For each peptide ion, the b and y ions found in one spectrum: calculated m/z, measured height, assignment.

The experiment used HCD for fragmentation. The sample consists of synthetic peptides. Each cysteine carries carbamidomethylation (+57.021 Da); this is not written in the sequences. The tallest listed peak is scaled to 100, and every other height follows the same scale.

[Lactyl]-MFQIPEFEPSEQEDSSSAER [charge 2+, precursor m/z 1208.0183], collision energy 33
{"mz": 175.119, "i": 11} (y1)
{"mz": 304.162, "i": 6} (y2)
{"mz": 375.199, "i": 5} (y3)
{"mz": 462.231, "i": 7} (y4)
{"mz": 549.263, "i": 5} (y5)
{"mz": 636.295, "i": 35} (y6)
{"mz": 661.279, "i": 8} (y12(2+))
{"mz": 751.322, "i": 8} (y7)
{"mz": 880.364, "i": 7} (y8)
{"mz": 912.382, "i": 15} (y16(2+))
{"mz": 1008.423, "i": 12} (y9)
{"mz": 1321.550, "i": 100} (y12)
{"mz": 1450.593, "i": 17} (y13)
{"mz": 1597.661, "i": 10} (y14)
{"mz": 1823.757, "i": 81} (y16)
{"mz": 1936.841, "i": 5} (y17)

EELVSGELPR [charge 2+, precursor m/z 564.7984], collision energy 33
{"mz": 175.119, "i": 5} (y1)
{"mz": 259.092, "i": 35} (b2)
{"mz": 272.172, "i": 9} (y2)
{"mz": 329.680, "i": 1} (y6(2+))
{"mz": 372.177, "i": 11} (b3)
{"mz": 379.214, "i": 1} (y7(2+))
{"mz": 385.256, "i": 9} (y3)
{"mz": 471.245, "i": 1} (b4)
{"mz": 500.277, "i": 1} (y9(2+))
{"mz": 514.298, "i": 3} (y4)
{"mz": 571.320, "i": 24} (y5)
{"mz": 658.352, "i": 100} (y6)
{"mz": 757.420, "i": 40} (y7)
{"mz": 857.425, "i": 1} (b8)
{"mz": 870.504, "i": 21} (y8)
{"mz": 999.547, "i": 1} (y9)

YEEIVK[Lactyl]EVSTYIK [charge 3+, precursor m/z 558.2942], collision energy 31
{"mz": 147.113, "i": 88} (y1)
{"mz": 260.197, "i": 60} (y2)
{"mz": 293.113, "i": 100} (b2)
{"mz": 306.174, "i": 10} (y5(2+))
{"mz": 422.156, "i": 29} (b3)
{"mz": 423.260, "i": 14} (y3)
{"mz": 482.237, "i": 5} (b7(2+))
{"mz": 520.287, "i": 32} (y8(2+))
{"mz": 524.308, "i": 15} (y4)
{"mz": 535.240, "i": 15} (b4)
{"mz": 569.821, "i": 45} (y9(2+))
{"mz": 575.287, "i": 5} (b9(2+))
{"mz": 611.340, "i": 45} (y5)
{"mz": 626.363, "i": 25} (y10(2+))
{"mz": 634.308, "i": 4} (b5)
{"mz": 690.885, "i": 44} (y11(2+))
{"mz": 710.408, "i": 27} (y6)
{"mz": 755.406, "i": 53} (y12(2+))
{"mz": 834.424, "i": 5} (b6)
{"mz": 839.451, "i": 37} (y7)
{"mz": 1039.567, "i": 27} (y8)
{"mz": 1138.635, "i": 7} (y9)
{"mz": 1251.719, "i": 1} (y10)
{"mz": 1380.762, "i": 1} (y11)
{"mz": 1413.678, "i": 1} (b11)